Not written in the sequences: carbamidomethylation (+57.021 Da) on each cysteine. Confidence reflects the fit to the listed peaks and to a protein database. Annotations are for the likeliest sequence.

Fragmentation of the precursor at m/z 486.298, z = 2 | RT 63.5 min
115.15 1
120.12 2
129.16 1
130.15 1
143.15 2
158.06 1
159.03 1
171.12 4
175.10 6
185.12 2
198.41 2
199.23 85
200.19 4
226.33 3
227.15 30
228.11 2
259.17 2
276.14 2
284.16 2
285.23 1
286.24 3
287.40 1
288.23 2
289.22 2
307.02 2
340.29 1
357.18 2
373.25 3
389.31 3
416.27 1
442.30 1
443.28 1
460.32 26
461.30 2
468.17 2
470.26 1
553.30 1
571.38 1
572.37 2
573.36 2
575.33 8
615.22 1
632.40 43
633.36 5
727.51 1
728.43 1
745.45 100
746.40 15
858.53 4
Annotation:
175.10 → y_1
199.23 → a_2
227.15 → b_2
259.17 → y_2-NH3
373.25 → y_7++
389.31 → y_3
460.32 → y_4
461.30 → y_4 isotope
575.33 → y_5
632.40 → y_6
633.36 → y_6 isotope
745.45 → y_7
746.40 → y_7 isotope
858.53 → y_8
Proposed sequence: LILGDALTR (confidence 99%)
Elemental formula: C43H78N12O13; Theoretical neutral mass: 970.5811 Da; Backbone bonds with an ion: 7 of 8; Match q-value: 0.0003

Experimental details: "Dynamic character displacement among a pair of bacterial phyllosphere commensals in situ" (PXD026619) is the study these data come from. Species listed for the study: Rhizobium sp. Leaf68 and Sphingomonas sp. Leaf257. Protein digestion was performed with trypsin. MS2 spectra: HCD, acquired on Orbitrap Fusion. Low-resolution MS/MS; allow 0.5 m/z on fragment masses.